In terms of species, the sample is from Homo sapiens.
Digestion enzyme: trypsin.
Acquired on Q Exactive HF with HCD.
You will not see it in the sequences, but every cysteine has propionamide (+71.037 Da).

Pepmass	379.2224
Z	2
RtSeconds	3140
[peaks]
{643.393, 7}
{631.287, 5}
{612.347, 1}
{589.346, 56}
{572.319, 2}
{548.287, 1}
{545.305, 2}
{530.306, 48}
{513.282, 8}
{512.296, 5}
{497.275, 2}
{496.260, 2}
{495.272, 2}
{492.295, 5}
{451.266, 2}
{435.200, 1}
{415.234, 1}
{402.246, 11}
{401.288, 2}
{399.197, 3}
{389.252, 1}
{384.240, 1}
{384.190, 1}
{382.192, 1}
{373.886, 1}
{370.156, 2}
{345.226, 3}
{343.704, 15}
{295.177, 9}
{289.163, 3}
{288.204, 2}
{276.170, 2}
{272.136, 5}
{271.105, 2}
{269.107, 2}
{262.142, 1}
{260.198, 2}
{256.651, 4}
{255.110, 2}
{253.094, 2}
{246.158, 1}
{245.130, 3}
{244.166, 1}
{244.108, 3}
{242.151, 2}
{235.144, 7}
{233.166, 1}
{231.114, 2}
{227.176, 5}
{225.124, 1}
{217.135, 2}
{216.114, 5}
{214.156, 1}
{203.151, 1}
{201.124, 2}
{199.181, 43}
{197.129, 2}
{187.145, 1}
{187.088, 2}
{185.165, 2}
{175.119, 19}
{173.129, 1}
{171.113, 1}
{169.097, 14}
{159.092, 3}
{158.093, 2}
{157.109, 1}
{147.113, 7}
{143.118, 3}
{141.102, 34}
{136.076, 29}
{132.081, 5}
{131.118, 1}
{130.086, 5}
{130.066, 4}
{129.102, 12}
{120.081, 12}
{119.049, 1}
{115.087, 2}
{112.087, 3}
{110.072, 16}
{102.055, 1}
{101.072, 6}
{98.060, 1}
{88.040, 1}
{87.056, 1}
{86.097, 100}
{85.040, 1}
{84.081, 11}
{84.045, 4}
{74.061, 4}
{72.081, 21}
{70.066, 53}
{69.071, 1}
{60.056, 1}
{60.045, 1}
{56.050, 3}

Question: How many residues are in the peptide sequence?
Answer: Its length is 7 residues.

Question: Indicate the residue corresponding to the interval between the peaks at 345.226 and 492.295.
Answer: Peak-to-peak difference 147.069; matches phenylalanine (F), residue mass 147.068.

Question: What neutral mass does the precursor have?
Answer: 756.430 Da, which is the difference m/z − 1.00728 multiplied by 2.

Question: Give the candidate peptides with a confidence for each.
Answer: APPFVAR
ID confidence: 0.99

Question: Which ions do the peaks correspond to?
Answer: 70.066 [imm P] | 72.081 [imm V] | 112.087 [imm R-NH3] | 120.081 [imm F] | 141.102 [a2] | 157.109 [y1-H2O] | 158.093 [y1-NH3] | 169.097 [b2] | 175.119 [y1] | 246.158 [y2] | 295.177 [y5 2+] | 343.704 [y6 2+] | 345.226 [y3] | 415.234 [internal PFVA] | 492.295 [y4] | 512.296 [b5] | 572.319 [y5-NH3] | 589.346 [y5]

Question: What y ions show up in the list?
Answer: y1, y2, y3, y4, y5 and y6.

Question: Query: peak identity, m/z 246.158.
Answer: For m/z 246.158, the assignment is y2: the last 2 residues (AR), charge 1+.